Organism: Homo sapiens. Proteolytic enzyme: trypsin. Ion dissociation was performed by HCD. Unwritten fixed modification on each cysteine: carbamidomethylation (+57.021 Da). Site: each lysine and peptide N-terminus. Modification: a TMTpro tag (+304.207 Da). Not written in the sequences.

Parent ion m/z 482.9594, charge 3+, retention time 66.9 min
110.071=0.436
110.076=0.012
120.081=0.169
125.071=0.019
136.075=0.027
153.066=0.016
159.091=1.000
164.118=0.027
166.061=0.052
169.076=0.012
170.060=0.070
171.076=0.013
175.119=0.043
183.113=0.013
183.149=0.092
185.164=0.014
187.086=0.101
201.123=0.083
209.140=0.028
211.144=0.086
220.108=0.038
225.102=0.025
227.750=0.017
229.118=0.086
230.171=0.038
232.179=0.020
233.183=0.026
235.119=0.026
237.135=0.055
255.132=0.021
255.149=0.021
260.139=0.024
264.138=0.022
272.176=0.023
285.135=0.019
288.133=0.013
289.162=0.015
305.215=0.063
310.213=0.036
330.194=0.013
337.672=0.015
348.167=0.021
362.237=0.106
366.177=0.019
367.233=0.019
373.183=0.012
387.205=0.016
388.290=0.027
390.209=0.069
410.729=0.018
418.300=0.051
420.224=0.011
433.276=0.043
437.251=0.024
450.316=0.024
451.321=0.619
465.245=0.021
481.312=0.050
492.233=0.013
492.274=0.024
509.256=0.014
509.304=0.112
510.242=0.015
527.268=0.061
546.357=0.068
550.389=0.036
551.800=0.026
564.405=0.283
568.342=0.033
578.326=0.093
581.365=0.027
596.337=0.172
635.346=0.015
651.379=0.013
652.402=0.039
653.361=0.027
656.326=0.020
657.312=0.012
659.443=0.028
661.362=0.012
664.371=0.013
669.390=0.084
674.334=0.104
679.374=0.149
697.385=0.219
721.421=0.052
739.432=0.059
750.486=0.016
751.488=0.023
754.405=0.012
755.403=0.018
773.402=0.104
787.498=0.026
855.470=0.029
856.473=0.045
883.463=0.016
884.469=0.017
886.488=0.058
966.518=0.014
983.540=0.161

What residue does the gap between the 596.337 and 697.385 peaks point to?
Taking the difference yields 101.048, in agreement with threonine (T), residue mass 101.048.

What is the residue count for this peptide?
Peptide length = 7 residues.

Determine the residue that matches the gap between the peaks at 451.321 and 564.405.
The residue matching the gap of 113.084 is leucine or isoleucine (L/I), residue mass 113.084.

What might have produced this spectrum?
GFSTWLK
ID confidence: near certain

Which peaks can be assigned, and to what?
imm(F) = 120.08 | imm(W) = 159.09 | internal TW-CO = 260.14 | internal TW = 288.13 | intact tag = 305.22 | b1 = 362.24 | y3-NH3^2 = 367.23 | y1 = 451.32 | a2 = 481.31 | b2 = 509.30 | y2 = 564.41 | a3 = 568.34 | b3-H2O = 578.33 | b3 = 596.34 | a4 = 669.39 | b4-H2O = 679.37 | b4 = 697.39 | y3 = 750.49 | a5 = 855.47 | b5 = 883.46 | b5 M+1 = 884.47

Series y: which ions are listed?
y1, y2 and y3.

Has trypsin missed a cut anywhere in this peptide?
It has none.

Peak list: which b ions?
b1, b2, b3, b4 and b5.